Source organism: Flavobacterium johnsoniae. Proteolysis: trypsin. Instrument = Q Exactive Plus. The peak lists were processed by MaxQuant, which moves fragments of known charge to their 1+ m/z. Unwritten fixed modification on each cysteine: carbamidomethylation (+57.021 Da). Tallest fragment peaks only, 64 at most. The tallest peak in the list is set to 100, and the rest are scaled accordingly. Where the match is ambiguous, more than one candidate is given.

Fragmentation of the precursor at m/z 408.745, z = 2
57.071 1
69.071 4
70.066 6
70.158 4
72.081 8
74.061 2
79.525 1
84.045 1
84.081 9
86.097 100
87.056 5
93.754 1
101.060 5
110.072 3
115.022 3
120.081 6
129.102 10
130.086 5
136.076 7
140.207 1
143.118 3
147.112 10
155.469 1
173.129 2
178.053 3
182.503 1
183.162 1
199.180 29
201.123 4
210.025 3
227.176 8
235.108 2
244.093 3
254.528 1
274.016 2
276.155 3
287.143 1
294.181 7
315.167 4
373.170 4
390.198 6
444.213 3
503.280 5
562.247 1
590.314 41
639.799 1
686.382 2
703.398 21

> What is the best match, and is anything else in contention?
{"ILSLNEK": "firm, 99%"}

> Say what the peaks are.
86.097: Imm-L/I, 590.314: y(5), 199.180: a(2), 703.398: y(6), 129.102: y(1)-H2O, 147.112: y(1), 84.081: Imm-K-NH3, 227.176: b(2), 390.198: y(3), 130.086: y(1)-NH3, 503.280: y(4), 87.056: Imm-N, 201.123: int LS, 315.167: int SLN, 373.170: y(3)-NH3, 276.155: y(2), 244.093: int NE, 173.129: int LS-CO, 84.045: Imm-E-H2O, 287.143: y(5)-NH3^2

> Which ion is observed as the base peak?
The ion Imm-L/I gives the peak at m/z 86.097; it corresponds to the immonium ion of leucine or isoleucine.

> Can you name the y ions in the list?
y1, y2, y3, y4, y5 and y6.